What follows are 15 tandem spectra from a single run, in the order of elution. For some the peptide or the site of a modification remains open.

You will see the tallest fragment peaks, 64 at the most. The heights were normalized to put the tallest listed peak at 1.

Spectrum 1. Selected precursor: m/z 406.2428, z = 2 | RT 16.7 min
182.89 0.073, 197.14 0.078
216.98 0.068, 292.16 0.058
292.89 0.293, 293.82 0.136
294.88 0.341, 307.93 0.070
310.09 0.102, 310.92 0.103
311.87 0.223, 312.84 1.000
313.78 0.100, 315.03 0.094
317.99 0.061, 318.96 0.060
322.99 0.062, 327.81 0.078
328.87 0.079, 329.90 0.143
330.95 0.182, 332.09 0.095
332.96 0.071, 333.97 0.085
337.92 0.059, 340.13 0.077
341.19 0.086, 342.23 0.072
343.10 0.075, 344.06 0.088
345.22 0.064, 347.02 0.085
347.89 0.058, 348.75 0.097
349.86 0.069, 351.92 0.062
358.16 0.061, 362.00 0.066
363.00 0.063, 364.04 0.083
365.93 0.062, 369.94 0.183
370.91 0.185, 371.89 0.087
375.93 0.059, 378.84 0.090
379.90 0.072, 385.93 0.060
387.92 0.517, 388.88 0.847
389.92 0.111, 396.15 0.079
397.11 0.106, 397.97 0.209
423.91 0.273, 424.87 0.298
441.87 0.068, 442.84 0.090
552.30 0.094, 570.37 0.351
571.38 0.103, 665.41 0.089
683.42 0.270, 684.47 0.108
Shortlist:
1. ALTHTLR | 35%
2. AGLQAVPR | 10%
3. none of these | 55%
The fragments do not clearly separate these candidates.
Ion assignments, assuming the first: 370.91 y6(2+); 397.11 prec-H2O(2+)

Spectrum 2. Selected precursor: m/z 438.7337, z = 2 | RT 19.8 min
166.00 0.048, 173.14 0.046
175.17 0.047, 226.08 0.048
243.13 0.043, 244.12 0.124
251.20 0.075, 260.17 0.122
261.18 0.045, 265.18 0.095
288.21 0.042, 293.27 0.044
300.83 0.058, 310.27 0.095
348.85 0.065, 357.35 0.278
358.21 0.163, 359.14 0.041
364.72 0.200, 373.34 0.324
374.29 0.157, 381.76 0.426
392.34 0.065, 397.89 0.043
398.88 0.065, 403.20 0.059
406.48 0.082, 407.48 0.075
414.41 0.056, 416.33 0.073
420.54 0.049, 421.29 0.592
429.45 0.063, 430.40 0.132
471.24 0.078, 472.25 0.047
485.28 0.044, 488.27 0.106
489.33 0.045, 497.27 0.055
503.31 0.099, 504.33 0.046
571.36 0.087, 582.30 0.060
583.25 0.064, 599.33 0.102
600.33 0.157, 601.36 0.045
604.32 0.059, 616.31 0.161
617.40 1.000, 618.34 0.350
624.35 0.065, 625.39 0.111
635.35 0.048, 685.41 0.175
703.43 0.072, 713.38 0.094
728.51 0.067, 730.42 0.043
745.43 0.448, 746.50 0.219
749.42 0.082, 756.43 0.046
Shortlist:
1. MKNENLK | 90%
Calculated monoisotopic mass: 875.4535 Da
Error: -0.7 ppm
Backbone bonds with an ion: 3 of 6
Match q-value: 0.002
Ion assignments: 617.40 y5; 745.43 y6; 618.34 y5 iso1; 373.34 y6(2+); 746.50 y6 iso1; 374.29 y3 or b3; 600.33 b5-NH3 or y5-NH3; 260.17 b2 or y2; 599.33 b5-H2O or y5-H2O; 503.31 y4 or b4; 713.38 b6-NH3; 728.51 y6-NH3; 730.42 b6

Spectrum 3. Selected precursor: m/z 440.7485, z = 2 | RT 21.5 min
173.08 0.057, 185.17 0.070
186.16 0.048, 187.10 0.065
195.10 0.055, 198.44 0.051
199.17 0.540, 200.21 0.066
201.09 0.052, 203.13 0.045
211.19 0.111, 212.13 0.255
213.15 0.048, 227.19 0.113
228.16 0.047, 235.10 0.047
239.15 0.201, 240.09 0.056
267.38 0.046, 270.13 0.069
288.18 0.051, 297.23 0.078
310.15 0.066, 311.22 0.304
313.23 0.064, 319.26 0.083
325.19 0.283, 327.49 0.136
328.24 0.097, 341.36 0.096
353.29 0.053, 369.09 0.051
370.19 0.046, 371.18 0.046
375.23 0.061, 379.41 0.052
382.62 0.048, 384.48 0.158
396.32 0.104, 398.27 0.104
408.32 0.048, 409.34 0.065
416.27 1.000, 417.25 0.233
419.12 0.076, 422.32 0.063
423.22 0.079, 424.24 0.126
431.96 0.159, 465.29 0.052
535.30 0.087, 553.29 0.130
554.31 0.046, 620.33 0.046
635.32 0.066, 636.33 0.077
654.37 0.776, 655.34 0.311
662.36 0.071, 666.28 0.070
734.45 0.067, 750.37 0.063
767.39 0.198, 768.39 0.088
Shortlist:
1. LITHPGDK | 98%
Calculated monoisotopic mass: 879.4814 Da
Error: +1.2 ppm
Backbone bonds with an ion: 6 of 7
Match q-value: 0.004
Ion assignments: 416.27 y4; 654.37 y6; 199.17 a2; 655.34 y6 iso1; 417.25 y4 iso1; 767.39 y7; 431.96 prec-H2O(2+); 384.48 y7(2+); 553.29 y5; 227.19 b2; 398.27 y4-H2O; 328.24 b3; 768.39 y7 iso1; 535.30 y5-H2O; 319.26 y3; 636.33 y6-H2O; 734.45 b7; 750.37 y7-NH3; 465.29 b4; 554.31 y5 iso1

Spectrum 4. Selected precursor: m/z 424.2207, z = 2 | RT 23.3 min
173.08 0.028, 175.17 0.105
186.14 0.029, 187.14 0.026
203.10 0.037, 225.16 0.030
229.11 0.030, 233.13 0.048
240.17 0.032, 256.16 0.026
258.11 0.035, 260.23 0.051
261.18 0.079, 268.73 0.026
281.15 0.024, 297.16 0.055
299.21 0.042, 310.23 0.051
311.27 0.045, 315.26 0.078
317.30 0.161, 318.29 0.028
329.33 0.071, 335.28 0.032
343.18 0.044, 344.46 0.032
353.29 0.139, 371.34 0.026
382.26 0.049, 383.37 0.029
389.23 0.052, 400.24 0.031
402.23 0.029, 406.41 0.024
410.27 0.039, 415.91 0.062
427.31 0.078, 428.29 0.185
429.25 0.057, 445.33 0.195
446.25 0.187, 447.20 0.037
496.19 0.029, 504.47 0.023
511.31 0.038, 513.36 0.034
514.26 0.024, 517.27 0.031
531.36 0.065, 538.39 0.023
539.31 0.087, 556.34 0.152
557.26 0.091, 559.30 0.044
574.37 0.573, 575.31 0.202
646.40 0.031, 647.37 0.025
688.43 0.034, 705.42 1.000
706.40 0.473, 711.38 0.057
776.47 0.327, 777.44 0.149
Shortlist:
1. AAMEQGIK | 98%
Calculated monoisotopic mass: 846.4269 Da
Error: -0.1 ppm
Backbone bonds with an ion: 6 of 7
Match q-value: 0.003
Ion assignments: 705.42 y6; 574.37 y5; 706.40 y6 iso1; 776.47 y7; 575.31 y5 iso1; 445.33 y4; 428.29 y4-NH3; 317.30 y3; 556.34 y5-H2O; 777.44 y7 iso1; 353.29 y6(2+); 531.36 b5; 429.25 y4-NH3 iso1; 260.23 y2; 513.36 b5-H2O; 688.43 y6-NH3; 256.16 b3-H2O

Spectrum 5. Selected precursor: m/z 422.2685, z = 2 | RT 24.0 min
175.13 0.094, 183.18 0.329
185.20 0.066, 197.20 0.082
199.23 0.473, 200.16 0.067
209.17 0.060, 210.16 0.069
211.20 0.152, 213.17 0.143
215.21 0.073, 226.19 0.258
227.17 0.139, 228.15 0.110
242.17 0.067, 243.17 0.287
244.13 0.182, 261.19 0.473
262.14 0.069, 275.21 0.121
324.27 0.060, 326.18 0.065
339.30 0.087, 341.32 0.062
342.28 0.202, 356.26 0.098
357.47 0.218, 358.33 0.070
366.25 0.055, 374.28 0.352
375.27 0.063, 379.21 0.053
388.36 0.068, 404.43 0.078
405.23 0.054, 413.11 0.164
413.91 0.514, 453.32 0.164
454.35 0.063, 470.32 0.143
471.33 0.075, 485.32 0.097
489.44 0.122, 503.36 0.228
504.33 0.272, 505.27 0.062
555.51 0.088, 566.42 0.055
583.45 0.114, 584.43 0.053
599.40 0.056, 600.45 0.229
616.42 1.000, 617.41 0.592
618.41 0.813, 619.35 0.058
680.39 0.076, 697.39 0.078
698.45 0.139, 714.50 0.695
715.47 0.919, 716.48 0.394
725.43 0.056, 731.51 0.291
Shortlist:
1. KVLEINK | 95%
Calculated monoisotopic mass: 842.5226 Da
Error: -0.1 ppm
Backbone bonds with an ion: 5 of 6
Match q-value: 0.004
Ion assignments: 616.42 y5; 715.47 y6; 261.19 y2; 716.48 y6 iso1; 374.28 y3; 243.17 y2-H2O; 503.36 y4; 453.32 b4-NH3; 211.20 b2-NH3; 470.32 b4; 698.45 y6-NH3; 583.45 b5; 356.26 y3-H2O; 485.32 y4-H2O; 680.39 b6-NH3; 210.16 b2-H2O; 375.27 y3 iso1; 454.35 b4-NH3 iso1; 341.32 b3; 324.27 b3-NH3; 599.40 y5-NH3; 566.42 b5-NH3; 584.43 b5 iso1

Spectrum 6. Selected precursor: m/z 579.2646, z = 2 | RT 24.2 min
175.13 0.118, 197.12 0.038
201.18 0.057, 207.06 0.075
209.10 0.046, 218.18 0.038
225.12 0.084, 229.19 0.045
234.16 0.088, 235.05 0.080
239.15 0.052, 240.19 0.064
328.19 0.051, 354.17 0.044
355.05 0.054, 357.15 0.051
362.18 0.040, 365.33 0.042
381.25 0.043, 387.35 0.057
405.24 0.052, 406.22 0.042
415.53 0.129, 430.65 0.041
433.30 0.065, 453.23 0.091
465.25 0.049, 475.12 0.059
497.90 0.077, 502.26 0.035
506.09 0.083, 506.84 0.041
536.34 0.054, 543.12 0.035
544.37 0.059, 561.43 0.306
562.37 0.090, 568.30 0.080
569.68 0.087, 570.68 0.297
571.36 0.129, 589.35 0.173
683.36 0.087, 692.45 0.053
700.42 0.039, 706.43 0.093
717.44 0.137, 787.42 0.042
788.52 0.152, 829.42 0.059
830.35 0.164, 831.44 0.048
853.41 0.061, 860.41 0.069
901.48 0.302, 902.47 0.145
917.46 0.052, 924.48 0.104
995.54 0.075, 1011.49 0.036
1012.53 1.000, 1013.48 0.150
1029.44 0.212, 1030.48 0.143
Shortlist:
1. KQAFDDYDR | 98%
Calculated monoisotopic mass: 1156.5149 Da
Error: -0.2 ppm
Backbone bonds with an ion: 7 of 8
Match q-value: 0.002
Ion assignments: 901.48 y7; 1029.44 y8; 830.35 y6; 902.47 y7 iso1; 1030.48 y8 iso1; 175.13 y1; 453.23 y3; 683.36 y5; 568.30 y4; 240.19 b2-NH3; 239.15 b2-H2O; 328.19 b3; 831.44 y6 iso1; 229.19 a2; 1011.49 y8-H2O

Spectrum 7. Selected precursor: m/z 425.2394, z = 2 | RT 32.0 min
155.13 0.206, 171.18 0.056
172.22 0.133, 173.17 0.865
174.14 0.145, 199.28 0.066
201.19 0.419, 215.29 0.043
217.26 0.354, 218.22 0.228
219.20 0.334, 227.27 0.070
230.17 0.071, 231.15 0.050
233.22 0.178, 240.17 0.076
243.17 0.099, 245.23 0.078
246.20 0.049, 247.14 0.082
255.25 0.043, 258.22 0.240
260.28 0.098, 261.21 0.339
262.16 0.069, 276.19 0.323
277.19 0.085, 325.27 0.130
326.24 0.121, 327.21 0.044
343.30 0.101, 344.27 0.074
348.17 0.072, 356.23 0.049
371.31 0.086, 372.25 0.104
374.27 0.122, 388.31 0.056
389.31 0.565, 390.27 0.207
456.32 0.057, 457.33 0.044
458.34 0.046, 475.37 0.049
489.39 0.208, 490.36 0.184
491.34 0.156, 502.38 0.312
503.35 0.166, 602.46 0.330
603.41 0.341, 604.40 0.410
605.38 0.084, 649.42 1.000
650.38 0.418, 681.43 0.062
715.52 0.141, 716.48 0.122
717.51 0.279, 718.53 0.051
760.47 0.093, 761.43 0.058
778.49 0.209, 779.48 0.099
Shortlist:
1. AEFLLEK | 80%
2. none of these | 20%
Ion assignments: 649.42 y5; 173.17 a2; 389.31 y3; 201.19 b2; 650.38 y5 iso1; 276.19 y2; 502.38 y4; 258.22 y2-H2O; 778.49 y6; 390.27 y3 iso1; 325.27 y5(2+); 372.25 y3-NH3; 779.48 y6 iso1; 760.47 y6-H2O; 371.31 y3-H2O; 348.17 b3

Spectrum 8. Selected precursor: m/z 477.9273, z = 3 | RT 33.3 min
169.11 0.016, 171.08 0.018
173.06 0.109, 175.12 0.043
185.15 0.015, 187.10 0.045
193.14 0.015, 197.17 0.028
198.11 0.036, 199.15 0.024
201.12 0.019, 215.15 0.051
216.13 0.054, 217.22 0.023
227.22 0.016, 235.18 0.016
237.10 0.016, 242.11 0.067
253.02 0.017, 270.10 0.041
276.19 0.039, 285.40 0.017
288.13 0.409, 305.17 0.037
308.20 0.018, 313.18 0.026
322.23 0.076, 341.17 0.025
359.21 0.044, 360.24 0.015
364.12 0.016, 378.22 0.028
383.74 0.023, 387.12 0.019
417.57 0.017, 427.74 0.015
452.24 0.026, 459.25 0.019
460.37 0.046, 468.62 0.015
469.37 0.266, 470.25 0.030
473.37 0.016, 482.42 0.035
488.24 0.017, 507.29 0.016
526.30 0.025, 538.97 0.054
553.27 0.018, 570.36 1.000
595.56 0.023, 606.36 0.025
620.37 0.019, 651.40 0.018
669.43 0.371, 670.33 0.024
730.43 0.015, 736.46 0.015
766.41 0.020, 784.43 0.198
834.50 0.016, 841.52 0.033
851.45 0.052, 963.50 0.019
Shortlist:
1. EILLEDISKDTR | 95%
Calculated monoisotopic mass: 1430.7617 Da
Error: -1.1 ppm
Backbone bonds with an ion: 6 of 11
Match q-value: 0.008
Ion assignments: 469.37 b4; 538.97 y9(2+); 215.15 a2; 175.12 y1; 276.19 y2; 482.42 y8(2+); 470.25 b4 iso1; 606.36 y5; 595.56 y10(2+)

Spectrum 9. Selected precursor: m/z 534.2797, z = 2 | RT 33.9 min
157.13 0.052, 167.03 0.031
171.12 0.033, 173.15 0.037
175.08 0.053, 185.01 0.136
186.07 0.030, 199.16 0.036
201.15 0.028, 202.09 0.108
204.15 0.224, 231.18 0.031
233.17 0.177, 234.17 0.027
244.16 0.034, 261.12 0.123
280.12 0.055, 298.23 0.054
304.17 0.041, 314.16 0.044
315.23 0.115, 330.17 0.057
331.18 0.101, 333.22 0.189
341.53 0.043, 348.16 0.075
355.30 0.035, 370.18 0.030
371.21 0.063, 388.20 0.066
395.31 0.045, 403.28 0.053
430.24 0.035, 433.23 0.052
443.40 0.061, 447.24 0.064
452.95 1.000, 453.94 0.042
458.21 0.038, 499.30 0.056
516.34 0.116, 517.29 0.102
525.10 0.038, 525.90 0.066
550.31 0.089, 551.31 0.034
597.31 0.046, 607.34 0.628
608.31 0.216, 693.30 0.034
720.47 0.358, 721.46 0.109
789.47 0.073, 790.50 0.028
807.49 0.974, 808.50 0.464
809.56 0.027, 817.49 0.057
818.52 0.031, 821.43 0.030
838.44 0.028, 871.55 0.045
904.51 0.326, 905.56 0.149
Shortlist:
1. YPSLGFVER | 99%
Calculated monoisotopic mass: 1066.5447 Da
Error: +0.1 ppm
Backbone bonds with an ion: 8 of 8
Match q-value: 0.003
Ion assignments: 452.95 y8(2+); 807.49 y7; 607.34 y5; 808.50 y7 iso1; 720.47 y6; 904.51 y8; 608.31 y5 iso1; 233.17 a2; 905.56 y8 iso1; 261.12 b2; 721.46 y6 iso1; 331.18 b3-NH3; 550.31 y4; 348.16 b3; 789.47 y7-H2O; 330.17 b3-H2O; 175.08 y1; 403.28 y3; 433.23 a4; 157.13 y1-H2O; 304.17 y2; 551.31 y4 iso1

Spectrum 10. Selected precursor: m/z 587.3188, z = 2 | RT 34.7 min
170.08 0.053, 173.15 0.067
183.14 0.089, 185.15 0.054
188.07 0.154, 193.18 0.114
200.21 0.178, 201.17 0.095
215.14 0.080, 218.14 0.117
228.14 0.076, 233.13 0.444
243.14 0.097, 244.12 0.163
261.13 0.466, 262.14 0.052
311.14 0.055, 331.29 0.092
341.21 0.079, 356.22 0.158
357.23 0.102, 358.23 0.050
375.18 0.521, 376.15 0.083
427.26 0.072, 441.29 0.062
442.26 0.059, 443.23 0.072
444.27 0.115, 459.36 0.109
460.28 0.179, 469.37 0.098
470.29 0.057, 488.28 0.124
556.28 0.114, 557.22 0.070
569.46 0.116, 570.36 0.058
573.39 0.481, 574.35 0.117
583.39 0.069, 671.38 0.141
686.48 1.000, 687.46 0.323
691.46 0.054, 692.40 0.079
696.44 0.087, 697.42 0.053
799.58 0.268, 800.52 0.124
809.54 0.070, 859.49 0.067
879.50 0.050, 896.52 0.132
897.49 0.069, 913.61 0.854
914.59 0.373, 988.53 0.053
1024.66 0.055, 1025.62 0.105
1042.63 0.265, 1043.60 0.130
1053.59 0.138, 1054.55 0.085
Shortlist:
1. MENIINQLAK | 99%
Calculated monoisotopic mass: 1172.6223 Da
Error: +0.6 ppm
Backbone bonds with an ion: 8 of 9
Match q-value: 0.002
Ion assignments: 686.48 y6; 913.61 y8; 375.18 b3; 573.39 y5; 261.13 b2; 233.13 a2; 914.59 y8 iso1; 687.46 y6 iso1; 799.58 y7; 1042.63 y9; 460.28 a4; 200.21 y2-H2O; 244.12 b2-NH3; 1043.60 y9 iso1; 800.52 y7 iso1; 488.28 b4; 574.35 y5 iso1; 218.14 y2; 459.36 y4; 1025.62 y9-NH3; 243.14 b2-H2O; 331.29 y3; 376.15 b3 iso1; 583.39 b5-H2O; 441.29 y4-H2O; 1024.66 y9-H2O

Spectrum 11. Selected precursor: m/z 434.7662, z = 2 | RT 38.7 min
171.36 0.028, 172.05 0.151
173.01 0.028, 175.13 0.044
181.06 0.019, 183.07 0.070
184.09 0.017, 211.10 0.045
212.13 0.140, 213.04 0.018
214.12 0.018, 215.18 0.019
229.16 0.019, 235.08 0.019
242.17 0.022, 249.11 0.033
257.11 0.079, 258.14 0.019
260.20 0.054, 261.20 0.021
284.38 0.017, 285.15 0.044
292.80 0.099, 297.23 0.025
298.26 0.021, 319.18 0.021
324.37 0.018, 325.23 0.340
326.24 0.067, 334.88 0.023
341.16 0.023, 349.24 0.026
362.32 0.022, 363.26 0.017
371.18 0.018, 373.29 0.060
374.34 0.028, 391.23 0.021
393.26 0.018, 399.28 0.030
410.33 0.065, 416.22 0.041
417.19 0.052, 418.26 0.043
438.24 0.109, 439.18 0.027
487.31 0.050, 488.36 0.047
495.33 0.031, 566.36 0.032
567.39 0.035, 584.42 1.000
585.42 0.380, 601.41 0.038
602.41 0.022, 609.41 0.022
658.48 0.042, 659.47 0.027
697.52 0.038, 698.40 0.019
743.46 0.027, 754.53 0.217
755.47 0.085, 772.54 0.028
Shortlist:
1. AVLPALER | 25%
2. (ac)-KNNPLIK | 5%
3. (ac)-KNNPLLK | 5%
4. K(ac)NNPLIK | 5%
5. none of these | 60%
Ion assignments, assuming the first: 585.42 y5; 417.19 y3; 175.13 y1; 567.39 y5-H2O

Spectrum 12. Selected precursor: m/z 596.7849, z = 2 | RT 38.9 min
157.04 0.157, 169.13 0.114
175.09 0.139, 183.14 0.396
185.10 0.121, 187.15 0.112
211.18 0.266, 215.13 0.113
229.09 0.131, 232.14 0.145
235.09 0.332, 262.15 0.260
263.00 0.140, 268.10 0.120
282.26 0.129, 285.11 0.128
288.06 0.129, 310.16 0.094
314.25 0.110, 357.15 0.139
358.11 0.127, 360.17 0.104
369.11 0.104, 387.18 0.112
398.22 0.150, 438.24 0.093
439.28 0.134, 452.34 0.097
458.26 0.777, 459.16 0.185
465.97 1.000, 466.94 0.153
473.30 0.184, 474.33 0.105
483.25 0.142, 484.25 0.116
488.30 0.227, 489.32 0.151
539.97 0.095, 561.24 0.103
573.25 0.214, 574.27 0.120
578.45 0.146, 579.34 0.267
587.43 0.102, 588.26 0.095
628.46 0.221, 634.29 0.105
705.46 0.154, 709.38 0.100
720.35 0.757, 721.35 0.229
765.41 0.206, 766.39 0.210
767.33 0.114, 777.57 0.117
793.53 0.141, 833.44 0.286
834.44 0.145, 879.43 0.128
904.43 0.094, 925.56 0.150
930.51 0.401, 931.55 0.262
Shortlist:
1. DFPLFDPEGR | 98%
Calculated monoisotopic mass: 1191.5560 Da
Error: -0.7 ppm
Backbone bonds with an ion: 7 of 9
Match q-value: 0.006
Ion assignments: 465.97 y8(2+); 458.26 y4; 720.35 y6; 930.51 y8; 235.09 a2; 833.44 y7; 931.55 y8 iso1; 721.35 y6 iso1; 573.25 y5; 459.16 y4 iso1; 473.30 b4; 232.14 y2; 834.44 y7 iso1; 175.09 y1; 215.13 y2-NH3; 360.17 b3

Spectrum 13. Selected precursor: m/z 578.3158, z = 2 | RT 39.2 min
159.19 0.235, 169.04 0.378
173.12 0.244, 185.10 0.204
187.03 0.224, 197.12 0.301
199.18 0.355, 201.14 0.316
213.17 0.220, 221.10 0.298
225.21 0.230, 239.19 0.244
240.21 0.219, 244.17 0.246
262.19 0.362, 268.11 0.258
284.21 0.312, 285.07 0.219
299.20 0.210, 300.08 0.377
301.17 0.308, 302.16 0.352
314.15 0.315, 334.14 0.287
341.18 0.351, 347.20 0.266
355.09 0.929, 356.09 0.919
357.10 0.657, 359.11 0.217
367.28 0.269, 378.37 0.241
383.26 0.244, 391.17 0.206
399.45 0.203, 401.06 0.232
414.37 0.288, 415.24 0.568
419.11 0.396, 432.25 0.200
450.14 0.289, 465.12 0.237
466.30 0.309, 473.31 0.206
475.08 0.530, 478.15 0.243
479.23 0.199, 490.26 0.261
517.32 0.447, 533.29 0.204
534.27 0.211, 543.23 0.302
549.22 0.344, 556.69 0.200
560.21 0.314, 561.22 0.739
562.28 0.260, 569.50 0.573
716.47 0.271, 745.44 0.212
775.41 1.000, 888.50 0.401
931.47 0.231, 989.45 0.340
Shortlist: not identified

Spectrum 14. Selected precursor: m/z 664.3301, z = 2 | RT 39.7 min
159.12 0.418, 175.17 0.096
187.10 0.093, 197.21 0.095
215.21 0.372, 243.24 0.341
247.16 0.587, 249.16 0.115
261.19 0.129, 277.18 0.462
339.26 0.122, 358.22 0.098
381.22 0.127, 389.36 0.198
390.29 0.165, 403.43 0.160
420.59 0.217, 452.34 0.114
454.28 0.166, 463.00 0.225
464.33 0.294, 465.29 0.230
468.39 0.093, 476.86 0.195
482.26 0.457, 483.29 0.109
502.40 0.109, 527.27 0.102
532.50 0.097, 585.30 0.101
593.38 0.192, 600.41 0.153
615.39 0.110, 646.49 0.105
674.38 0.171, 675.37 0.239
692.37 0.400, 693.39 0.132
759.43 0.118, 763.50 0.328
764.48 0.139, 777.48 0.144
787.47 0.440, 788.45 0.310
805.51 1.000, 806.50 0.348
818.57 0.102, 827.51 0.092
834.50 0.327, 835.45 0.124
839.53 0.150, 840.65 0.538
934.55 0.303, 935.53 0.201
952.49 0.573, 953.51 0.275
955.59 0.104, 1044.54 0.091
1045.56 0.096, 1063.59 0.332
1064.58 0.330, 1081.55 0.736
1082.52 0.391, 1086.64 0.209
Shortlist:
1. QDHTPLLFELD | 98%
Calculated monoisotopic mass: 1326.6456 Da
Error: +0.0 ppm
Backbone bonds with an ion: 7 of 10
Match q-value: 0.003
Ion assignments: 805.51 b7; 1081.55 b9; 247.16 y2; 952.49 b8; 482.26 b4; 787.47 b7-H2O; 692.37 b6; 1082.52 b9 iso1; 806.50 b7 iso1; 1063.59 b9-H2O; 934.55 b8-H2O; 953.51 b8 iso1; 675.37 b6-NH3; 674.38 b6-H2O; 454.28 a4; 403.43 b7(2+); 600.41 y10(2+); 777.48 a7; 693.39 b6 iso1; 381.22 b3; 483.29 b4 iso1; 358.22 y3-H2O

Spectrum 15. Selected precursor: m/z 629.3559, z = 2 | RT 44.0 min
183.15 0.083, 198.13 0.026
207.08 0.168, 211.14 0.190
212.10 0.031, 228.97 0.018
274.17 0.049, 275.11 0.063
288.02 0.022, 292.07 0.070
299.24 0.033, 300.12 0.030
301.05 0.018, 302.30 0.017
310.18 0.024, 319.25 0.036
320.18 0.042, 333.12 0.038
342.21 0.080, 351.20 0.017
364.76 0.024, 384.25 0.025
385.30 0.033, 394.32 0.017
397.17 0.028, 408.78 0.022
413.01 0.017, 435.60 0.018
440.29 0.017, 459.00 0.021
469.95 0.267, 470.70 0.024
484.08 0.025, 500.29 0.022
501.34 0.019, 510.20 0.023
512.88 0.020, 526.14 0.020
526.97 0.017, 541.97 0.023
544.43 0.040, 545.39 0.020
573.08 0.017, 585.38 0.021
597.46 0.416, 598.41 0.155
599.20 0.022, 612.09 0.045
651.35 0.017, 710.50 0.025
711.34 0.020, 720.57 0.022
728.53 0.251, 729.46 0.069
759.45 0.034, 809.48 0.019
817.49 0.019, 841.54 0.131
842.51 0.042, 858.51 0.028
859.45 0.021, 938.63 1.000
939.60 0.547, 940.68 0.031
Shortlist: unidentified

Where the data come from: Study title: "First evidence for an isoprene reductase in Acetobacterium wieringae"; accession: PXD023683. Sample details: organism: enrichment culture (Acetobacterium wieringae and Comamonas sp.); material: cells; medium: H2/bicarbonate minimal medium; treatment: no isoprene; time: 10 days. Protease for the digest: trypsin. Measured on Orbitrap Fusion Lumos (HCD). Fragment tolerance: 0.5 m/z.